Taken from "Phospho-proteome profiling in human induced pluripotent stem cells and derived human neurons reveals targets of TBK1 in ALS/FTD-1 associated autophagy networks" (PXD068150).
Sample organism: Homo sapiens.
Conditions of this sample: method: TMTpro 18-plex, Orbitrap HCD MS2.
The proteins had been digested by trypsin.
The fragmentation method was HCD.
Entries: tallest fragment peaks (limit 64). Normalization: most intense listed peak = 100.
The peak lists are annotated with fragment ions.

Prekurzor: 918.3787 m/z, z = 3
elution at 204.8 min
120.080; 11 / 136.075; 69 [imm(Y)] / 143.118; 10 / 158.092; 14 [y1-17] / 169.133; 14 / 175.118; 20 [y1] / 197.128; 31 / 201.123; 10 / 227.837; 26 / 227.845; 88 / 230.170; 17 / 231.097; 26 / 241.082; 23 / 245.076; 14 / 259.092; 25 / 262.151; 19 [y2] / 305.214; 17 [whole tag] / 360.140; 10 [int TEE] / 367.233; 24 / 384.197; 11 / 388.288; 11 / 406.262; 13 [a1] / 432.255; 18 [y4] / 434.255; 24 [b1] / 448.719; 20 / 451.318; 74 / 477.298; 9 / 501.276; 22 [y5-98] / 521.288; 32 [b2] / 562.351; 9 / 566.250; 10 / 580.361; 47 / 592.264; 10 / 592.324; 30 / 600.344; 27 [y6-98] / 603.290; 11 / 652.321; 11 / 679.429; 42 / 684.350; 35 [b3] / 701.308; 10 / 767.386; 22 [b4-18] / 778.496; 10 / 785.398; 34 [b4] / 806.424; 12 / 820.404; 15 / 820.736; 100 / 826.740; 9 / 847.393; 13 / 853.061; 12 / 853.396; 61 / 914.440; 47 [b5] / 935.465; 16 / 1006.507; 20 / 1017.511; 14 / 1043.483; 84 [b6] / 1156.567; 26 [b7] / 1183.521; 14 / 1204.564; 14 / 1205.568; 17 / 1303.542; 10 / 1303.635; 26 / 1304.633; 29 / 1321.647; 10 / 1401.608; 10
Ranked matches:
- (tmtpro)-ESYTEEIVS(ph)EAES(ph)HVS(ph)GISR (prob. 0.75)
- something else (prob. 0.25)
Observed mass: 2752.114 Da